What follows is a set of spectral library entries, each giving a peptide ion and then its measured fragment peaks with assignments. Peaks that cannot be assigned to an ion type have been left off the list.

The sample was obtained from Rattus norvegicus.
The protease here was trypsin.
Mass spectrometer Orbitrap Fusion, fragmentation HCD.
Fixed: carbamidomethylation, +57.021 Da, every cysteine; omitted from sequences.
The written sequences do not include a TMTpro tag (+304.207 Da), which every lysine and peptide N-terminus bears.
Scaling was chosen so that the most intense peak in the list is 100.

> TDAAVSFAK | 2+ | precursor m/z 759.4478
120.0810 10 immonium F
258.1084 8 internal-DAA
305.2143 82 whole tag
378.2675 8 a1
406.2621 28 b1
451.3198 96 y1
521.2883 78 b2
522.3569 38 y2
592.3264 56 b3
635.3683 16 a4
652.3991 13 y3-NH3
663.3636 100 b4
669.4260 20 y3
734.4367 16 a5
756.4572 44 y4
762.4315 46 b5
831.4541 26 b6-H2O
849.4636 22 b6
855.5262 18 y5
926.5619 9 y6
978.5199 14 b7-H2O
1067.5706 8 b8
P(correct): 99%

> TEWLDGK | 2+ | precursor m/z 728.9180
159.0918 4 immonium W
305.2141 21 whole tag
316.1287 2 internal-EW
378.2667 9 a1
406.2618 28 b1
451.3195 11 y1
507.3099 11 a2
508.3411 100 y2
517.2944 5 b2-H2O
535.3044 55 b2
623.3680 31 y3
693.3894 22 a3
703.3729 3 b3-H2O
721.3835 37 b3
736.4517 20 y4
806.4720 4 a4
816.4612 2 b4-H2O
834.4677 14 b4
904.5201 2 y5-H2O
922.5314 14 y5
931.4808 2 b5-H2O
949.4943 48 b5
1006.5133 4 b6
1033.5592 2 y6-H2O
1051.5731 5 y6
P(correct): 99%

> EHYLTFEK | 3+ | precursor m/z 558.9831
120.0810 11 immonium F
136.0757 100 immonium Y
197.1285 2 internal-LT-H2O
215.1391 2 internal-LT
221.1284 8 internal-TF-CO
249.1233 4 internal-TF
273.1343 2 internal-HY-CO
277.1553 2 b2-H2O++
286.1613 48 b2++
301.1292 2 internal-HY
305.2141 8 whole tag
367.6929 17 b3++
406.2617 7 a1
424.2346 2 b4++
434.2567 65 b1
451.3196 28 y1
465.7536 12 b5-H2O++
543.3208 21 a2
553.3049 2 precursor-NH3+++
562.3516 5 y2-H2O
571.3156 86 b2
580.3624 15 y2
706.3837 6 a3
727.4305 10 y3
734.3785 7 b3
828.4786 9 y4
P(correct): 99%

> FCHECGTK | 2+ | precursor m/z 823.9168
267.1084 13 internal-HE
298.0965 26 internal-CH
305.2141 57 whole tag
409.1273 5 internal-CHE-H2O
424.2876 70 a1
427.1394 20 internal-CHE
451.3196 59 y1
452.2825 100 b1
552.3673 19 y2
584.3184 29 a2
609.3892 40 y3
612.3132 65 b2
721.3772 53 a3
749.3656 64 b3
769.4197 61 y4
850.4195 29 a4
878.4055 60 b4
880.4434 10 y5-H2O
898.4620 35 y5
1035.5186 23 y6
1038.4324 20 b5
1095.4534 14 b6
1178.4915 14 b7-H2O
P(correct): 99%